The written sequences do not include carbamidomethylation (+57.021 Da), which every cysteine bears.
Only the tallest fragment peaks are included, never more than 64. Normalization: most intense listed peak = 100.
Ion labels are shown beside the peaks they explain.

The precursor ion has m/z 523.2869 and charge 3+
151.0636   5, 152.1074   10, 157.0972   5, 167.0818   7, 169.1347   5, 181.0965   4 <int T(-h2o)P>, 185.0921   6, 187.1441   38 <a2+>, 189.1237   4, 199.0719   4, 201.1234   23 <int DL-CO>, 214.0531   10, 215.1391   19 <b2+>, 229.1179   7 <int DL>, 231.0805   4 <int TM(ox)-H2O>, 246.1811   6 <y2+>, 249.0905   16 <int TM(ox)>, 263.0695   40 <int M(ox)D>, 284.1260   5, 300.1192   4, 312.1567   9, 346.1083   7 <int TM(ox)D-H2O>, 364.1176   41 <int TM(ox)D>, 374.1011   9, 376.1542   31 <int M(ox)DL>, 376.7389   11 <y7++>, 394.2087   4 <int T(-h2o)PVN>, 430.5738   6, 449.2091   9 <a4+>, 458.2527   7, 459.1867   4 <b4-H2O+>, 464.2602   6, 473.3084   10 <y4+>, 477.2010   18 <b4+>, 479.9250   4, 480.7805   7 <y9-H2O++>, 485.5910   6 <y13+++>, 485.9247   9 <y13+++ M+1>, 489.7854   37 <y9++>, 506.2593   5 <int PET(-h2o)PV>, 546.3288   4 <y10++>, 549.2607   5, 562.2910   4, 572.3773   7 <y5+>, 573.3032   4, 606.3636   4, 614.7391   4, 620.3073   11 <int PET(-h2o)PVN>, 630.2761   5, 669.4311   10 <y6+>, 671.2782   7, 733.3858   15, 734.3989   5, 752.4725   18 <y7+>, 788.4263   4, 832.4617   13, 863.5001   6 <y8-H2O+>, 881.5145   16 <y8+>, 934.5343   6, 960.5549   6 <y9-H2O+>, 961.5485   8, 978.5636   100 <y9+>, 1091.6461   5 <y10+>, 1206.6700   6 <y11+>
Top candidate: LTM(ox)DLPET(-h2o)PVNLVK (highly likely, 90%)
Modifications: oxidation on M3 and dehydration on T8
Explained intensity: 74%
Backbone bonds with an ion: 11 of 13
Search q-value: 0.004
Protein: Vitellogenin (RvY_01073-1, A0A1D1UL42)
Position in protein: 1064-1077
Precursor neutral mass: 1566.839 Da

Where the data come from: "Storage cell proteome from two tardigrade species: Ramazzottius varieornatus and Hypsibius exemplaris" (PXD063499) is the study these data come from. Species in the dataset: Ramazzottius varieornatus and Hypsibius exemplaris. Sample details: material: storage cells; treatment: starved 48 h. Protein digestion was performed with trypsin. For these measurements the instrument was Orbitrap Exploris 480 and fragmentation was done by HCD.